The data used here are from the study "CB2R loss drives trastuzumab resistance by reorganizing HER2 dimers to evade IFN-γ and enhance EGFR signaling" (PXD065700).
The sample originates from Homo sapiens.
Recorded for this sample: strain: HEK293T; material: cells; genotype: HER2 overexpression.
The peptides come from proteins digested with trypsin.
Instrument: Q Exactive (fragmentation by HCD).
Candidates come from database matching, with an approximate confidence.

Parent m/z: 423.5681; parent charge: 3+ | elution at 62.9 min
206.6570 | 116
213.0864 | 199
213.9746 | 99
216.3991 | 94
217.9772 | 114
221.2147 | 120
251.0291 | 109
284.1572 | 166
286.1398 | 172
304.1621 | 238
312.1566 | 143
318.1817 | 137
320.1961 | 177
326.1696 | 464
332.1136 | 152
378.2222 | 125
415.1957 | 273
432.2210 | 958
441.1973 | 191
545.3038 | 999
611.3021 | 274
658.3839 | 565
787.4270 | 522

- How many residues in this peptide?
  11 residues in total.

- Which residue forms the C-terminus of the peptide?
  Residue: arginine (R).

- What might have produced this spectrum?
  GLDPVEILQER [0.99]

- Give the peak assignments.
  213.09 internal DP, 286.14 b3+, 304.16 y2+, 312.16 internal DPV, 326.17 internal LDP, 415.20 y3-NH3+, 432.22 y3+, 441.20 internal DPVE, 545.30 y4+, 611.30 b6+, 658.38 y5+, 787.43 y6+

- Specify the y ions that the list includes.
  y2, y3, y4, y5 and y6.

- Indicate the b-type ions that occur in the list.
  b3 and b6.